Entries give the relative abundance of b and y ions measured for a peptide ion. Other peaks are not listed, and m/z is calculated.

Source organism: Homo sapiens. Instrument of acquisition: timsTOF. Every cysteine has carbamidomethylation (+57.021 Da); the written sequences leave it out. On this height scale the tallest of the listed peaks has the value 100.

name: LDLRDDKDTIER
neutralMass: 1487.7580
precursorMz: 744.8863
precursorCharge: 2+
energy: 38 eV
mz_values: [229.118,518.293,613.330,728.357,761.415,971.479]
intensity_values: [93,34,77,100,56,93]
assignment: ["b2","y4","b5","b6","y6","b8"]

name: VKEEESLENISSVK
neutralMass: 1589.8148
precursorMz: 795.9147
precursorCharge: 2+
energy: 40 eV
mz_values: [228.171,357.213,420.245,486.256,533.329,615.298,647.372,702.330,776.415,815.415,889.499,976.531,1105.573,1234.616,1345.648,1363.659]
intensity_values: [41,61,65,7,26,62,100,53,41,71,56,50,73,60,32,35]
assignment: ["b2","b3","y4","b4","y5","b5","y6","b6","y7","b7","y8","y9","y10","y11","b12","y12"]

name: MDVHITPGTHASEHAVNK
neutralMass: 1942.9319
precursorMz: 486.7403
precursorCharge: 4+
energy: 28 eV
mz_values: [261.156,349.185,360.224,428.220,431.261,483.202,496.749,545.261,568.320,575.784,596.286,624.296,624.310,674.834,688.817,697.334,784.395,851.408,855.432,992.491]
intensity_values: [61,39,41,48,72,70,61,76,56,54,49,56,100,69,56,40,90,56,17,22]
assignment: ["y2","y6^2","y3","y8^2","y4","b4","y9^2","b10^2","y5","y11^2","b5","b12^2","y12^2","y13^2","b13^2","b6","y7","b8","y8","y9"]

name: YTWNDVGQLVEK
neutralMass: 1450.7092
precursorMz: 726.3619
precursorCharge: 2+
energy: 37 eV
mz_values: [375.224,488.308,616.366,673.388,680.267,772.456,779.336,887.483,1001.526,1187.605,1288.653]
intensity_values: [100,73,73,44,53,32,23,34,19,43,45]
assignment: ["y3","y4","y5","y6","b5","y7","b6","y8","y9","y10","y11"]

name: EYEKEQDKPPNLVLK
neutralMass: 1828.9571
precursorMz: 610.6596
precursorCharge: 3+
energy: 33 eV
mz_values: [390.753,454.800,576.343,586.392,679.293,679.815,683.445,704.912,780.498,785.891,922.379,1023.620]
intensity_values: [72,58,52,64,17,53,21,78,100,71,49,48]
assignment: ["y7^2","y8^2","y10^2","y5","b5","b11^2","y6","y12^2","y7","b13^2","b7","y9"]

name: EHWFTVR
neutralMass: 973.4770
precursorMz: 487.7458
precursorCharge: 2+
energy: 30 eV
mz_values: [267.109,274.187,375.235,453.188,522.303,708.383,845.442]
intensity_values: [24,47,29,27,36,100,8]
assignment: ["b2","y2","y3","b3","y4","y5","y6"]

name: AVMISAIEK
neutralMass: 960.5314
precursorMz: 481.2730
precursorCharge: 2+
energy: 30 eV
mz_values: [389.239,460.277,502.269,547.309,660.393,791.433,815.433,890.502]
intensity_values: [73,53,87,46,13,100,76,22]
assignment: ["y3","y4","b5","y5","y6","y7","b8","y8"]

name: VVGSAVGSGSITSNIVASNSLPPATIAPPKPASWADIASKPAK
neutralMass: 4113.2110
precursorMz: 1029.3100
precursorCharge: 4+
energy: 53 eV
mz_values: [315.203,414.235,415.243,513.303,530.330,587.317,622.835,657.357,714.451,829.478,832.462,900.515,1015.542,1107.618,1216.617,1308.213,1329.701]
intensity_values: [67,56,48,18,62,31,100,24,32,55,68,26,21,43,24,74,39]
assignment: ["y3","b5","y8^2","b6","y5","y11^2","y12^2","b8","y7","y8","y16^2","y9","b12","y22^2","b14","y26^2","b15"]

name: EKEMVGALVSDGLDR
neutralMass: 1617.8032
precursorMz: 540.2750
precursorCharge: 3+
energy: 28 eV
mz_values: [403.230,460.251,479.257,575.278,580.287,617.296,662.310,681.340,745.355,761.379,858.439,874.463,945.500,1002.521]
intensity_values: [48,32,41,48,50,11,100,38,50,35,60,40,35,13]
assignment: ["y3","y4","b9^2","y5","b11^2","b5","y6","y13^2","b7","y7","b8","y8","y9","y10"]

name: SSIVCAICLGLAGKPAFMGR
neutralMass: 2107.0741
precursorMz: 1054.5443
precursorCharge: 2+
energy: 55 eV
mz_values: [363.181,387.224,510.249,547.254,581.286,618.292,678.339,731.376,806.434,863.456,891.406,934.493,1104.598,1217.682,1377.713]
intensity_values: [19,63,100,9,41,7,99,53,40,50,21,67,48,19,37]
assignment: ["y3","b4","y4","b5","y5","b6","y6","b7","y7","y8","b8","y9","y11","y12","y13"]

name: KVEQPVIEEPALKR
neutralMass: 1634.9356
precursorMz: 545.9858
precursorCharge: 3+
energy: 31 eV
mz_values: [416.298,462.263,485.272,487.335,526.785,576.343,582.325,584.388,681.393,713.430,794.477,842.473,923.520,955.557,1052.562,1151.678]
intensity_values: [28,48,100,38,31,58,29,55,19,42,20,20,21,23,18,4]
assignment: ["y3","b8^2","b4","y4","b9^2","y10^2","b5","y5","b6","y6","b7","y7","b8","y8","b9","y10"]

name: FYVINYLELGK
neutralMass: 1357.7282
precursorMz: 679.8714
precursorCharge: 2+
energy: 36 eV
mz_values: [311.139,410.207,446.261,523.292,559.345,637.334,722.408,800.398,836.451,949.535,1048.604,1211.667]
intensity_values: [47,25,100,34,40,19,45,26,15,35,46,32]
assignment: ["b2","b3","y4","b4","y5","b5","y6","b6","y7","y8","y9","y10"]

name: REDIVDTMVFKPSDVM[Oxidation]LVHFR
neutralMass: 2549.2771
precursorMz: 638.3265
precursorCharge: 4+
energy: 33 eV
mz_values: [322.187,336.203,401.178,415.206,459.246,459.255,514.262,530.261,558.315,608.811,613.330,671.399,728.357,746.392,818.434,829.405,960.445,1046.526,1059.514]
intensity_values: [36,66,21,41,100,67,44,42,32,65,36,44,43,28,34,38,67,11,78]
assignment: ["y2","y5^2","b3","b7^2","y3","y7^2","b4","b9^2","y4","y10^2","b5","y5","b6","y12^2","y6","b7","b8","b18^2","b9"]

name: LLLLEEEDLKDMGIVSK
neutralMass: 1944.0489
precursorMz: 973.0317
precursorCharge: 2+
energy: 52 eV
mz_values: [227.175,333.213,340.259,877.481,990.565]
intensity_values: [100,73,61,78,27]
assignment: ["b2","y3","b3","y8","y9"]